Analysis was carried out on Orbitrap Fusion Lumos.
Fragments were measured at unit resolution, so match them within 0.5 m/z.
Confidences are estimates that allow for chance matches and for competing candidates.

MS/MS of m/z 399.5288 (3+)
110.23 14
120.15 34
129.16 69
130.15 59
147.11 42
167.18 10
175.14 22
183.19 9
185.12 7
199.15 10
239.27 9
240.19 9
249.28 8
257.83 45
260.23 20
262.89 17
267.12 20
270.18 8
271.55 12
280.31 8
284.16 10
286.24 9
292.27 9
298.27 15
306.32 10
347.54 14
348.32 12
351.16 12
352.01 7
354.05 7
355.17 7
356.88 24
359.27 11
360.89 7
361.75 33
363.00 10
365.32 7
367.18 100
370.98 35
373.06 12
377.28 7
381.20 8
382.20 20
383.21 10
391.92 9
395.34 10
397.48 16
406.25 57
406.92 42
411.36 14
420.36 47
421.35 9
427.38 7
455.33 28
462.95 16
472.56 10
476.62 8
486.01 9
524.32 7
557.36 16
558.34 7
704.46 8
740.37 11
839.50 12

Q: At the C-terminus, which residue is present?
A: K (lysine).

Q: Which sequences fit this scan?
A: HEKFS[Phospho]EVLK
Reliability: 99%

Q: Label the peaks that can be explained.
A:
y1 147.11
y2 260.23
y3 359.27
y8+++ 354.05
b2 267.12
b3 395.34
b4++ 271.55
b5++ 355.17
y1-H2O 129.16
y5-H3PO4 557.36
y6-H3PO4 704.46
b3-H2O 377.28
b4-H2O 524.32
b5-H3PO4++ 306.32
b6-H3PO4 740.37
b6-H3PO4++ 370.98
b7-H3PO4 839.50
b8-H3PO4++ 476.62
precursor-H3PO4+++ 367.18
imm. F 120.15
y5-H3PO4 iso1 558.34